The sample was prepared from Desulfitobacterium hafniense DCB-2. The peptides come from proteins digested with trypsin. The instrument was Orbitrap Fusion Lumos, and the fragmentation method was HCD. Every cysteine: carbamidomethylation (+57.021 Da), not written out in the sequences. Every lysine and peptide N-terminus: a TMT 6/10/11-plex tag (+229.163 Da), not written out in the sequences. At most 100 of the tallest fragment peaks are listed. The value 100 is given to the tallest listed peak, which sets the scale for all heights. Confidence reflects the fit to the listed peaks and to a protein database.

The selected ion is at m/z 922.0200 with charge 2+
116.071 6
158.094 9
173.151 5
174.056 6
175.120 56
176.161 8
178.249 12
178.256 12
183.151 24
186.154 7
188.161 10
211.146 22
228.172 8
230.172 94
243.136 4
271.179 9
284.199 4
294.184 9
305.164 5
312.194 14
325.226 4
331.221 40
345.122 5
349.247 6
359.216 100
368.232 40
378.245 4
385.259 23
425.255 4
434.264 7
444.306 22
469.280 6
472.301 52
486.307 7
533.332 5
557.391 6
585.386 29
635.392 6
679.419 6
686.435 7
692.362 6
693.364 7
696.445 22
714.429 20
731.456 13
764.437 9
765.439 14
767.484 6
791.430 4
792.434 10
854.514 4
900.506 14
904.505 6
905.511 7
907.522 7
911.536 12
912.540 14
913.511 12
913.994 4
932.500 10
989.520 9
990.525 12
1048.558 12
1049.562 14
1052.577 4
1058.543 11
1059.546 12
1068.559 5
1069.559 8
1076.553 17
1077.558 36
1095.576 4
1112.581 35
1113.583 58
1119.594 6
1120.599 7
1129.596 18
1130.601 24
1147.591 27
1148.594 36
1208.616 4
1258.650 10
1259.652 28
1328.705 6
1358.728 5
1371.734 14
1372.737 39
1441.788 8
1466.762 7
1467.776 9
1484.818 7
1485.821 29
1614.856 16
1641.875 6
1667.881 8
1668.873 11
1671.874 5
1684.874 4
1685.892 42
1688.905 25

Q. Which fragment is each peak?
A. 175.120 is y1, 385.259 is y3, 486.307 is y4, 696.445 is y6, 767.484 is y7, 854.514 is y8, 911.536 is y9, 1258.650 is y11, 1371.734 is y12, 1484.818 is y13, 359.216 is b1, 472.301 is b2, 585.386 is b3, 714.429 is b4, 932.500 is b5, 989.520 is b6, 1076.553 is b7, 1147.591 is b8, 158.094 is y1-NH3, 271.179 is y2-NH3, 368.232 is y3-NH3, 469.280 is y4-NH3, 679.419 is y6-NH3, 1112.581 is y10-NH3, 1058.543 is b7-H2O, 331.221 is a1, 444.306 is a2, 557.391 is a3, 686.435 is a4, 904.505 is a5, 1048.558 is a7, 1119.594 is a8, 913.511 is precursor-NH3^2+, 183.151 is int(PL-CO), 211.146 is int(PL), 243.136 is int(LE), 294.184 is int(PLT-H2O), 312.194 is int(PLT), 230.172 is intact tag, 905.511 is a5 isotope, 990.525 is b6 isotope, 1049.562 is a7 isotope, 1059.546 is b7-H2O isotope, 1120.599 is a8 isotope, 1148.594 is b8 isotope

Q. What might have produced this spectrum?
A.
* EILEW[+31.9898]GSAPLTPLR (90%)

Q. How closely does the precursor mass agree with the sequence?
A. The error is +8.9 ppm, given a calculated m/z of 922.0118.

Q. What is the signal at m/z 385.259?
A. What appears at m/z 385.259 is y3, namely the last 3 residues (PLR), charge 1+.

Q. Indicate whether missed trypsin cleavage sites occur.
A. No.